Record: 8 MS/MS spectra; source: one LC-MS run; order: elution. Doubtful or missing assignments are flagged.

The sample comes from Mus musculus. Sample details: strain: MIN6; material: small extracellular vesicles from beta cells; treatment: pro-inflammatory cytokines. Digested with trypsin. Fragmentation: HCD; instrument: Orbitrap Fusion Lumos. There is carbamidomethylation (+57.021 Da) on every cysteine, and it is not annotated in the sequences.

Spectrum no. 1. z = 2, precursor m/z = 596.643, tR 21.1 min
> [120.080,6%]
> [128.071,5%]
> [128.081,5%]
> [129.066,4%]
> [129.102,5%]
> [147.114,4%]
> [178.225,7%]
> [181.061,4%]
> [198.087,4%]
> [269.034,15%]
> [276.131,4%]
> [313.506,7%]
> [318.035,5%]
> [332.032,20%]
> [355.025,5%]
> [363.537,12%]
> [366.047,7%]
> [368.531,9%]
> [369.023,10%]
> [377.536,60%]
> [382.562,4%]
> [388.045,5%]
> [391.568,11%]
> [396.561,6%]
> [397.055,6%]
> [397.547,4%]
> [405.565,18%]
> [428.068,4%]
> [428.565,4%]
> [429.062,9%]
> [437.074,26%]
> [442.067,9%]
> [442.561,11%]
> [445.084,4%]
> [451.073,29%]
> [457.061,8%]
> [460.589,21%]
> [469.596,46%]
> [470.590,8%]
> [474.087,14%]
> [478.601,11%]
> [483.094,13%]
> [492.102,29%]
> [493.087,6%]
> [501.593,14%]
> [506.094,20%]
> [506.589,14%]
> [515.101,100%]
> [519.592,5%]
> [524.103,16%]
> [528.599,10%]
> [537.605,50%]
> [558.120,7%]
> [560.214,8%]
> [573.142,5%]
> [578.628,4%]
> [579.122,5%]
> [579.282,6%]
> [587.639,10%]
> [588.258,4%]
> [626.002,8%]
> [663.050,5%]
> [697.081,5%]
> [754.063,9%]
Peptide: unknown

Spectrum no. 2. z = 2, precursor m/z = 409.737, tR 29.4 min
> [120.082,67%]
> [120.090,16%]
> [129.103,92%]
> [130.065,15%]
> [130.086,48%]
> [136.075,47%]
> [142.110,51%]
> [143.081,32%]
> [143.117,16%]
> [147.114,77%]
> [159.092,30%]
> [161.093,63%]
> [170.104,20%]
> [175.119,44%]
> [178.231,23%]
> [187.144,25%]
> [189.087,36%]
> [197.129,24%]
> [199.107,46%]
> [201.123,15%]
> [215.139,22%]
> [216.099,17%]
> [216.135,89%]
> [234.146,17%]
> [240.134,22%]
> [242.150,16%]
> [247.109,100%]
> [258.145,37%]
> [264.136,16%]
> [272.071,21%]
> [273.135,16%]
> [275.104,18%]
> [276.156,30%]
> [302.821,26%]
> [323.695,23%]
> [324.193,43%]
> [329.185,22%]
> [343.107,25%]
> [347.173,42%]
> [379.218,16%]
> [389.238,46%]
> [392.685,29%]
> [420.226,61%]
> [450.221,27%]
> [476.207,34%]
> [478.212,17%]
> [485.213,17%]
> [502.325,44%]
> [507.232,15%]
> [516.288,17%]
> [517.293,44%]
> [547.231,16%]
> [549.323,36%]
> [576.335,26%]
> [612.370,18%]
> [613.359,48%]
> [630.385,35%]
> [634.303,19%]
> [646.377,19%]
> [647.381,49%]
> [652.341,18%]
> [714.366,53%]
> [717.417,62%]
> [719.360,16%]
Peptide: TSQLLEK [98%]
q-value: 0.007
Species: Mus musculus
Fragment assignments: y1-H2O (129.10), y1-NH3 (130.09), y1 (147.11), a2 (161.09), b2 (189.09), y2-H2O (258.15), y2 (276.16), int. SQL (329.19), y3 (389.24), y4 (502.33), y5-H2O (612.37), y5-NH3 (613.36), y5 (630.39), y6 (717.42)

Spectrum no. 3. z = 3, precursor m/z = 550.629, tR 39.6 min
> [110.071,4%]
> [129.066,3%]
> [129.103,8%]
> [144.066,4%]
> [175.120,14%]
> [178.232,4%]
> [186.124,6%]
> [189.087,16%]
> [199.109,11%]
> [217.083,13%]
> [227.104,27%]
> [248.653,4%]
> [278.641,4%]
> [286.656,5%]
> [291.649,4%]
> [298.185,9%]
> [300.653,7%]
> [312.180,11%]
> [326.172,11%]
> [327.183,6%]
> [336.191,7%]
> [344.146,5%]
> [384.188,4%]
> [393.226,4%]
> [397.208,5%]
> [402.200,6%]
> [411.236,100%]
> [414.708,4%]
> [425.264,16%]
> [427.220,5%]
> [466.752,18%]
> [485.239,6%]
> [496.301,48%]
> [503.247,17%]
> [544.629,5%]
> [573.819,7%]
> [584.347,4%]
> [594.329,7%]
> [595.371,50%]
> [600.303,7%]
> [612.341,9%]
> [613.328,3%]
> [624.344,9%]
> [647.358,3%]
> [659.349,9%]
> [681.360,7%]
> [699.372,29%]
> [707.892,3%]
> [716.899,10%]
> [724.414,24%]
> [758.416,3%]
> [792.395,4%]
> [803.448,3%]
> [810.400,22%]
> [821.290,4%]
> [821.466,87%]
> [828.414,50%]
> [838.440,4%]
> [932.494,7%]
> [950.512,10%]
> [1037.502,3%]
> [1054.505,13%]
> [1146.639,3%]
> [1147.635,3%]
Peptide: DTGKTPVEPEVAIHR at M+1 [90%]
Fragment assignments: H immonium (110.07), y1 (175.12), int. GK (186.12), a2 (189.09), int. TP (199.11), b2 (217.08), int. EP (227.10), y4²⁺ (248.65), b6-H2O²⁺ (291.65), y5²⁺ (298.19), b6²⁺ (300.65), y2 (312.18), int. PVE (326.17), b4-H2O (384.19), int. PEVA (397.21), b4 (402.20), y7²⁺ (411.24), b8²⁺ (414.71), y3 (425.26), int. TPVE (427.22), y8-H2O²⁺ (466.75), b5-H2O (485.24), y4 (496.30), b5 (503.25), y10²⁺ (573.82), y5 (595.37), b6 (600.30), y11²⁺ (624.34), int. PEVAIH (647.36), b7-H2O (681.36), b7 (699.37), y13-H2O²⁺ (707.89), y13²⁺ (716.90), y6 (724.41), y14-H2O²⁺ (758.42), y7-H2O (803.45), b8-H2O (810.40), y7 (821.47), b8 (828.41), y8-H2O (932.49), y8 (950.51), b10 (1054.51), y10 (1146.64), y10 iso1 (1147.64)

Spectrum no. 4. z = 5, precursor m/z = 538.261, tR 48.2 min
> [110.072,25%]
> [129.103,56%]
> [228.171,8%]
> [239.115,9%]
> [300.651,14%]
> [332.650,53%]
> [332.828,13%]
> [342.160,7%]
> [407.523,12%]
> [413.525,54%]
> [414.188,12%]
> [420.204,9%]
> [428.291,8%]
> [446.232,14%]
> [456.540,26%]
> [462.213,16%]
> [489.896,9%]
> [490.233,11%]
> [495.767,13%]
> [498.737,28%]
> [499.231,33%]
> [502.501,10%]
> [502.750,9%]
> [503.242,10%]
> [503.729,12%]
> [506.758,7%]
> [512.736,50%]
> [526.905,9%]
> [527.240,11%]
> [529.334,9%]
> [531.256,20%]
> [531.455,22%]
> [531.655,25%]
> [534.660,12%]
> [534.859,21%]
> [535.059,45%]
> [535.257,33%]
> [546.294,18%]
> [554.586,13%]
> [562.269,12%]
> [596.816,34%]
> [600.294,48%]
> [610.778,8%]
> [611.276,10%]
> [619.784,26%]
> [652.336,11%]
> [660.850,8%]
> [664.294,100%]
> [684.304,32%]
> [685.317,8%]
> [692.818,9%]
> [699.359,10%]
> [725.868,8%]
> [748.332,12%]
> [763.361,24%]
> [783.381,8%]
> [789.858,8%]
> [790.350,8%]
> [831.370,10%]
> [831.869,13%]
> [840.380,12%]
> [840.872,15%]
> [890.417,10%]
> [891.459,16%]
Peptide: HTTERDFHVDEQTTVKVPM(ox)MNR [85%] / HTTERDFHVDEQTTVKVPMM(ox)NR [10%]
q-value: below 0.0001
Species: Bos taurus
Fragment assignments for the first candidate: H immonium (110.07), int. VK (228.17), b2 (239.12), y5-CH4SO²⁺ (300.65), y5²⁺ (332.65), b8³⁺ (342.16), b10³⁺ (413.53), y3 (420.20), int. TVKV (428.29), y7²⁺ (446.23), b11³⁺ (456.54), y8²⁺ (495.77), b12³⁺ (499.23), y4-CH4SO (503.24), b8-H2O²⁺ (503.73), b8²⁺ (512.74), precursor-H2O⁵⁺ (534.66), precursor-NH3⁵⁺ (534.86), precursor-NH3⁵⁺ iso1 (535.06), precursor-NH3⁵⁺ iso2 (535.26), y9²⁺ (546.29), b9²⁺ (562.27), y10²⁺ (596.82), y5-CH4SO (600.29), b10-H2O²⁺ (610.78), b10-NH3²⁺ (611.28), b10²⁺ (619.78), y11-NH3²⁺ (652.34), y11²⁺ (660.85), y5 (664.29), b11²⁺ (684.30), y6-CH4SO (699.36), b12²⁺ (748.33), y6 (763.36), y19³⁺ (783.38), b13-H2O²⁺ (789.86), b13-NH3²⁺ (790.35), b14-H2O²⁺ (840.38), b14-NH3²⁺ (840.87), y7 (891.46)

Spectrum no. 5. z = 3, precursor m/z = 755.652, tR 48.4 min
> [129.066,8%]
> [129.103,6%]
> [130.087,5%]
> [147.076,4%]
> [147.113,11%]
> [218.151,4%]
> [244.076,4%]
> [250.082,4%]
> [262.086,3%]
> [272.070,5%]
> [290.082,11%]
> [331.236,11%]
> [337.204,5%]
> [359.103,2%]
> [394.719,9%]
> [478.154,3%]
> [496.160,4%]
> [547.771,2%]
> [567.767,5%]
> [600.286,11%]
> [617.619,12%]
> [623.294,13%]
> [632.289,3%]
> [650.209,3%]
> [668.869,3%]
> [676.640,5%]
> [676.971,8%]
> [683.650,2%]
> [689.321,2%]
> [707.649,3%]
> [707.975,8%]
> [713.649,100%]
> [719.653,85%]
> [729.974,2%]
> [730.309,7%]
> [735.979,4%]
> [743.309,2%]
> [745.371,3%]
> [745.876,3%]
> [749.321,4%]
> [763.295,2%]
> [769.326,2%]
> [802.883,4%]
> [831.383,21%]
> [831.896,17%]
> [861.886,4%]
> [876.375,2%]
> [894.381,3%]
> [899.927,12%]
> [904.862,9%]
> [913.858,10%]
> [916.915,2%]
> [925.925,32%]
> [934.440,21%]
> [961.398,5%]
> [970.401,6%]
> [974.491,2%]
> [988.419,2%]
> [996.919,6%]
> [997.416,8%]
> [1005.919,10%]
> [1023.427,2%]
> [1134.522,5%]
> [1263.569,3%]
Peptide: no reliable match

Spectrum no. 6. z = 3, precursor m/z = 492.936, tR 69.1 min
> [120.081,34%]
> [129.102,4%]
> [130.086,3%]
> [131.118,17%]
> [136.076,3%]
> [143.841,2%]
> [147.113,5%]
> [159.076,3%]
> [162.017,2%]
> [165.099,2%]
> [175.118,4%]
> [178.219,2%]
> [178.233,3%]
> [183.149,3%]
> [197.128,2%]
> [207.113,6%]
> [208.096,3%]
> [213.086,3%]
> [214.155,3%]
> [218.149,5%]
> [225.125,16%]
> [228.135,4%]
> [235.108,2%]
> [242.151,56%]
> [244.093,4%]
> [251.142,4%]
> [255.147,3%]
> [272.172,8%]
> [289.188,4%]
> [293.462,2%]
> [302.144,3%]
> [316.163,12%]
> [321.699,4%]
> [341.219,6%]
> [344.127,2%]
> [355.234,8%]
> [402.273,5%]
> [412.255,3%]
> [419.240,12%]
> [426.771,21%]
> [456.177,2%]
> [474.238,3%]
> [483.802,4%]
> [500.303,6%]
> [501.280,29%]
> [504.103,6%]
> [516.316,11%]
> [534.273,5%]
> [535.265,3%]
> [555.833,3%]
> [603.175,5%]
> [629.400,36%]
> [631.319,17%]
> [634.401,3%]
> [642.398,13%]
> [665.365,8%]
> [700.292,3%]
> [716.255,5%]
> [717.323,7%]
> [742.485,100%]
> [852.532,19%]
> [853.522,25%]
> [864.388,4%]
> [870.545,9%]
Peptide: FSDQFPLPLKER [70%]
Fragment assignments: F immonium (120.08), y1 (175.12), a2 (207.11), b2 (235.11), y5²⁺ (321.70), y7²⁺ (426.77), y8²⁺ (500.30), y5 (642.40), y11²⁺ (665.37), y7 (852.53)
Looks chimeric with: LQILNLAAK, 2+, precursor 492.32. Ions: y1 (147.11), y2 (218.15), b2 (242.15), y3 (289.19), b3 (355.23), y4 (402.27), y5 (516.32), y6 (629.40), y7 (742.49), y8 (870.55)

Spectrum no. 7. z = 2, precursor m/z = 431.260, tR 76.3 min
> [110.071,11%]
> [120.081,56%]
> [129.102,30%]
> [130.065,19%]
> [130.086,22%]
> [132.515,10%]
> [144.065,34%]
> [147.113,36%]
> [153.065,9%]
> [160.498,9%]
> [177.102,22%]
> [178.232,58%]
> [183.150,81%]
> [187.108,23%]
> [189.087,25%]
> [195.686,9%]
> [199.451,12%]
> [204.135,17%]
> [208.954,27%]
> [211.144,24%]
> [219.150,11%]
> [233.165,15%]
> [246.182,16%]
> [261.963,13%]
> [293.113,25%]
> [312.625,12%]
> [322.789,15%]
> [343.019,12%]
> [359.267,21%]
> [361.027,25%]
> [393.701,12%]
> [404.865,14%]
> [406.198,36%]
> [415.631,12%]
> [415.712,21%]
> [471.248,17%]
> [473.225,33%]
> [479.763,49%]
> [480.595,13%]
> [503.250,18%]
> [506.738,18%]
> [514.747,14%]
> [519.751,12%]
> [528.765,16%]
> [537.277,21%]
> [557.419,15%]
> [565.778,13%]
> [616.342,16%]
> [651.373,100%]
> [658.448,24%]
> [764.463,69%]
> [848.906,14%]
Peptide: EYLPLVK [50%]
Fragment assignments: y1-H2O (129.10), y1-NH3 (130.09), y1 (147.11), y2 (246.18), b2 (293.11), y3 (359.27), b3 (406.20), b4 (503.25), b5 (616.34)

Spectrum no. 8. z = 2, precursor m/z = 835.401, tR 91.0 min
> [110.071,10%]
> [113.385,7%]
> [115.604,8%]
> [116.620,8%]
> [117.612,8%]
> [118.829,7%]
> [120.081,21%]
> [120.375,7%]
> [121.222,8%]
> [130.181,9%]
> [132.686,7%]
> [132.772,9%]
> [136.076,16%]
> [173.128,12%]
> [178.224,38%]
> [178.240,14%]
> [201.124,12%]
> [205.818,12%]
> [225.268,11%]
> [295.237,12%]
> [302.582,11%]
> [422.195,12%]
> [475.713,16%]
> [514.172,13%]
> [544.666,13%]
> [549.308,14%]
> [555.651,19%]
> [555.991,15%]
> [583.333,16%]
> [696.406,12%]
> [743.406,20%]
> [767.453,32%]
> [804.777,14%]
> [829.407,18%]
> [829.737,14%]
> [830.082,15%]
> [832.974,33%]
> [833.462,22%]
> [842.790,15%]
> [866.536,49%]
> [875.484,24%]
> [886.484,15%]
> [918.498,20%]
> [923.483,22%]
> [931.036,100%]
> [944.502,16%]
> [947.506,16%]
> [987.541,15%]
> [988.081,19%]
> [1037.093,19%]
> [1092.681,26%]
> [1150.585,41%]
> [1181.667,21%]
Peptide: unknown